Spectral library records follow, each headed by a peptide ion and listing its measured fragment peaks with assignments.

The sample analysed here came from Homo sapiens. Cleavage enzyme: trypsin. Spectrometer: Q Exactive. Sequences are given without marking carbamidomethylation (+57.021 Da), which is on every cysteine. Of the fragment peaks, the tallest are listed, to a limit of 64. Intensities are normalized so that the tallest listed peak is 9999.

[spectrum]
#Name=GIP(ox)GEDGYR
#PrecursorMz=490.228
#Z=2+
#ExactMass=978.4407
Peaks
m/z 101.07 I 635
m/z 102.06 I 622 imm(E)
m/z 110.07 I 339
m/z 112.09 I 549 imm(R-NH3)
m/z 113.07 I 222
m/z 115.09 I 555
m/z 116.07 I 380
m/z 120.08 I 1389
m/z 127.05 I 372
m/z 127.09 I 388
m/z 129.07 I 298
m/z 129.10 I 517
m/z 136.08 I 1582 imm(Y)
m/z 141.07 I 466
m/z 143.08 I 4960 int. P(ox)G-CO
m/z 143.12 I 9999 a2
m/z 153.07 I 253
m/z 155.08 I 312
m/z 158.09 I 1444 y1-NH3
m/z 159.08 I 487 int. GE-CO
m/z 171.08 I 5405 int. P(ox)G
m/z 171.11 I 941 b2
m/z 175.12 I 3877 y1
m/z 187.07 I 404 int. GE
m/z 193.10 I 529
m/z 212.10 I 314
m/z 231.11 I 211
m/z 242.11 I 410
m/z 269.12 I 323
m/z 272.12 I 546
m/z 272.65 I 516
m/z 300.12 I 1525 int. P(ox)GE
m/z 321.16 I 460 y2-NH3
m/z 338.18 I 207 y2
m/z 360.17 I 230
m/z 361.18 I 186
m/z 369.14 I 216
m/z 378.18 I 336 y3-NH3
m/z 388.20 I 202
m/z 395.20 I 7636 y3
m/z 396.17 I 425 y7-H2O(2+)
m/z 397.14 I 193
m/z 404.19 I 242
m/z 405.17 I 5546 y7(2+)
m/z 415.15 I 1120 int. P(ox)GED
m/z 431.24 I 363
m/z 472.17 I 245 int. P(ox)GEDG
m/z 493.20 I 251 y4-NH3
m/z 494.19 I 208
m/z 501.20 I 200
m/z 510.23 I 3010 y4
m/z 544.28 I 2427
m/z 607.24 I 475
m/z 621.26 I 467 y5-H2O
m/z 637.29 I 217
m/z 639.27 I 2456 y5
m/z 662.36 I 273
m/z 678.28 I 440 y6-H2O
m/z 679.28 I 254
m/z 694.32 I 412
m/z 696.29 I 8617 y6
m/z 748.37 I 283
m/z 792.32 I 349 y7-NH3
m/z 809.34 I 4755 y7
Confidence: high

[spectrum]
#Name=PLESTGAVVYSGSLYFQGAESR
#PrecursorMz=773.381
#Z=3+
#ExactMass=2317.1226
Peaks
m/z 101.07 I 354 imm(Q)
m/z 106.38 I 251
m/z 110.07 I 262
m/z 115.09 I 311
m/z 119.05 I 784
m/z 120.08 I 2810 imm(F)
m/z 129.07 I 269 int. GA
m/z 129.10 I 356
m/z 133.04 I 615
m/z 136.08 I 9999 imm(Y)
m/z 147.11 I 285
m/z 155.08 I 491
m/z 158.09 I 303 y1-NH3
m/z 165.10 I 266
m/z 169.10 I 328
m/z 171.08 I 343
m/z 175.12 I 1940 y1
m/z 183.15 I 1279 a2
m/z 201.12 I 684 int. SL
m/z 211.14 I 1256 b2
m/z 212.10 I 265
m/z 214.08 I 704
m/z 226.12 I 254
m/z 235.11 I 691
m/z 235.14 I 533
m/z 245.12 I 570 y2-NH3
m/z 251.10 I 596 int. YS
m/z 262.15 I 2370 y2
m/z 276.13 I 727 int. FQ
m/z 283.14 I 954
m/z 290.08 I 285
m/z 340.19 I 1963 b3
m/z 391.19 I 524 y3
m/z 409.21 I 377 b4-H2O
m/z 427.22 I 374 b4
m/z 428.17 I 340
m/z 462.23 I 652 y4
m/z 492.24 I 254
m/z 519.25 I 3330 y5
m/z 566.79 I 539
m/z 585.28 I 296 b6
m/z 628.33 I 695 a7
m/z 629.30 I 296 y6-H2O
m/z 630.28 I 836 y6-NH3
m/z 638.31 I 552 b7-H2O
m/z 647.31 I 1885 y6
m/z 656.32 I 2120 b7
m/z 719.37 I 304
m/z 727.39 I 306 a8
m/z 737.38 I 731 b8-H2O
m/z 755.39 I 2298 b8
m/z 794.38 I 3693 y7
m/z 854.46 I 1352 b9
m/z 957.44 I 4736 y8
m/z 977.55 I 867
m/z 1034.58 I 716
m/z 1070.51 I 343 y9
m/z 1157.55 I 738 y10
m/z 1214.57 I 846 y11
m/z 1230.60 I 298 b13-H2O
m/z 1284.60 I 312
m/z 1301.60 I 1229 y12
m/z 1464.66 I 359 y13
m/z 1466.65 I 260
Confidence: very high